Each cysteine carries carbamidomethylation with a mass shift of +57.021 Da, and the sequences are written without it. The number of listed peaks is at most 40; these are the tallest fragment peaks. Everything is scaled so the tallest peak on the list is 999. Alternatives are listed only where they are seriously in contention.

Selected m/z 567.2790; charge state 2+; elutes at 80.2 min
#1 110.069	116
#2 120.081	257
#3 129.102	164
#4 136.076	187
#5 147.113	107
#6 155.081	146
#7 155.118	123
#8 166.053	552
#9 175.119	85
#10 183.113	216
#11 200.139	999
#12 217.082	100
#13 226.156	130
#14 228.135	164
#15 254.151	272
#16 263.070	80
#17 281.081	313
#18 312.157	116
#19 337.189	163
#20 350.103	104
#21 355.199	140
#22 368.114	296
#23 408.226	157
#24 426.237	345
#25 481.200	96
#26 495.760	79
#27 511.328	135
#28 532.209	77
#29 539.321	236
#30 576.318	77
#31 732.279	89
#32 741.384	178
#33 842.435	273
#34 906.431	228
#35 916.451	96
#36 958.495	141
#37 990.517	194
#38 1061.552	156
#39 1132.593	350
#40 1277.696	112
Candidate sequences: {"NLPGVTALSDM[+15.9949]": 0.99}
Mods: oxidation on M11; Calculated monoisotopic mass: 1132.5434 Da; Explained intensity: 53%; Bond coverage: 5 of 10; Protein match: Phosphoglycerate kinase (g.21788, A0A1B6EX75); Protein positions: 405-415; Residues whose order the peaks leave open: N1-L2, P3-A7
Labelled peaks: {"y1": 166.05, "a2": 200.14, "y2-CH4SO": 217.08, "b2": 228.14, "int(PGV)": 254.15, "y2-H2O": 263.07, "y2": 281.08, "y3-H2O": 350.10, "int(PGVT)": 355.20, "y3": 368.11, "int(PGVTA)": 426.24, "y4": 481.20, "int(PGVTAL)": 539.32, "y9-CH4SO": 842.44, "y9": 906.43}

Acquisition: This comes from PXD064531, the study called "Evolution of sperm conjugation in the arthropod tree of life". The sample: organism: Cuerna striata; material: spermatostyles (pooled from several males); extract: SDS-PAGE gel slice, in-gel tryptic digest; fraction: gel slice 3. Digestion enzyme: trypsin. Spectrometer: Orbitrap Fusion Lumos.